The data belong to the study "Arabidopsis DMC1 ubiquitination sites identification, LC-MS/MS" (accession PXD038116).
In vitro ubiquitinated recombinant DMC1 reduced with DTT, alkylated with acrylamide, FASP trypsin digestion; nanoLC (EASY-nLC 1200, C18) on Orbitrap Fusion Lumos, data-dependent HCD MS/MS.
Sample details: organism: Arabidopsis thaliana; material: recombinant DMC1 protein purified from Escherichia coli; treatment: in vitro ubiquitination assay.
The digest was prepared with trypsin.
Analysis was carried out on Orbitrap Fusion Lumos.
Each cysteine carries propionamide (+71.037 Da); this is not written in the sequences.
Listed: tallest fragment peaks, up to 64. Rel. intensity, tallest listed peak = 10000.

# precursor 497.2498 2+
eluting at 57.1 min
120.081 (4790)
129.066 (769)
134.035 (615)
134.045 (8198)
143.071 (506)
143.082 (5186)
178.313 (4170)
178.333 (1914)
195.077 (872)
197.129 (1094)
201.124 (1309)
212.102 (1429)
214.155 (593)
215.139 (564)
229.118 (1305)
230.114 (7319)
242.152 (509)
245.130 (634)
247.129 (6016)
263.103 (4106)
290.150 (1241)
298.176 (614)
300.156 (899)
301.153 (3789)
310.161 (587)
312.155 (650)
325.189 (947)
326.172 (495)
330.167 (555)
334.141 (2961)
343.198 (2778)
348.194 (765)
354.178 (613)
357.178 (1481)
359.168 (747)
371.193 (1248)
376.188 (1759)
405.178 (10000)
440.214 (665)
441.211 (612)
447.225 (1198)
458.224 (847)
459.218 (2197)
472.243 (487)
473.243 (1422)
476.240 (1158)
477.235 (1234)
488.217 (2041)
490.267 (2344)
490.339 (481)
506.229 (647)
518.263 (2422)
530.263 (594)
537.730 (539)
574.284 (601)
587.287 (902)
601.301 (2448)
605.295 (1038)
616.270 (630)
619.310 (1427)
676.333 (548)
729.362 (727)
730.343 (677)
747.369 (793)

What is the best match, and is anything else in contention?
1. AAFDITQLD (confidence 0.99)

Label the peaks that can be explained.
405.178 is b4, 134.045 is y1, 230.114 is TQ internal, 247.129 is y2, 143.082 is b2, 120.081 is imm. F, 263.103 is FD internal, 334.141 is AFD internal, 343.198 is ITQ internal, 601.301 is b6-18, 518.263 is b5, 490.267 is a5, 376.188 is FDI internal, 357.178 is y3-18, 212.102 is TQ-18 internal, 619.310 is b6, 229.118 is y2-18, 290.150 is b3, 477.235 is FDIT internal, 447.225 is AFDI internal, 476.240 is y4, 197.129 is IT-18 internal, 325.189 is ITQ-18 internal, 458.224 is y4-18, 747.369 is b7, 729.362 is b7-18, 730.343 is b7-17, 312.155 is DIT-18 internal, 214.155 is QL-28 internal, 215.139 is IT internal, 330.167 is DIT internal, 242.152 is QL internal

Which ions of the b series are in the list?
b2, b3, b4, b5, b6 and b7.

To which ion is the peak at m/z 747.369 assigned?
That peak, m/z 747.369, is b7: the first 7 residues (AAFDITQ), charge 1+.

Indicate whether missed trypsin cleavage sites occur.
Missed cleavages: none.